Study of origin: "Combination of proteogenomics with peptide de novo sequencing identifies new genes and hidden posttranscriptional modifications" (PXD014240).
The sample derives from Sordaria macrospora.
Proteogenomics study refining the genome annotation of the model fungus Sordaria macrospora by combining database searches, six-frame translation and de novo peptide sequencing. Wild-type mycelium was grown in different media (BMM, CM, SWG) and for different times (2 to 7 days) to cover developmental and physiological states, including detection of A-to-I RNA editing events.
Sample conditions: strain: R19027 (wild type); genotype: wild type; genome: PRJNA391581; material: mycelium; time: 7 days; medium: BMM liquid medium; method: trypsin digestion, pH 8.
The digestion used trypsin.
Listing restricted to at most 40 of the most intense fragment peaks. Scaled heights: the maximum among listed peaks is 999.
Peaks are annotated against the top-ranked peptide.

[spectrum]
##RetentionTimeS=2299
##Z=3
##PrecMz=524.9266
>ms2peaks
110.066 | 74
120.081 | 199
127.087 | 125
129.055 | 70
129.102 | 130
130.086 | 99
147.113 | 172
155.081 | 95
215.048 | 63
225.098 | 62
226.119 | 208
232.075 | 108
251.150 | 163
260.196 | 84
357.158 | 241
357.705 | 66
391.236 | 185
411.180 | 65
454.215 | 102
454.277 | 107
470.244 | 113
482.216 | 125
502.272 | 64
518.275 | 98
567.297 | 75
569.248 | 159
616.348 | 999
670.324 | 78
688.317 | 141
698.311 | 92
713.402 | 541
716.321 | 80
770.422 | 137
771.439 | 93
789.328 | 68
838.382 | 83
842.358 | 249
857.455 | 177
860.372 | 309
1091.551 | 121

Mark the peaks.
y1 at 147.113 | y2 at 260.196 | y3 at 391.236 | y5 at 616.348 | y6 at 713.402 | y7 at 770.422 | y8 at 857.455 | y10 at 1091.551 | b2 at 232.075 | b4 at 482.216 | b5 at 569.248 | b6 at 716.321 | b8 at 860.372 | y1-H2O at 129.102 | y1-NH3 at 130.086 | y4-NH3 at 502.272 | b6-H2O at 698.311 | b8-H2O at 842.358 | internal GP-CO at 127.087 | internal GP at 155.081 | internal HS at 225.098 | internal PQ at 226.119 | internal LH at 251.150 | internal PQM at 357.158 | internal C(+57.02)LH at 411.180 | internal PQML at 470.244 | internal PPQML at 567.297 | imm F at 120.081

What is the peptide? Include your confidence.
#1 AC(+57.02)LHSFSGPPQMLK (near certain, 99%)

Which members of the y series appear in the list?
y1, y2, y3, y5, y6, y7, y8 and y10.

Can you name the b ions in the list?
b2, b4, b5, b6 and b8.

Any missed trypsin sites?
Zero missed sites.

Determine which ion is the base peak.
For m/z 616.348, the assignment is y5: the last 5 residues (PQMLK), charge 1+.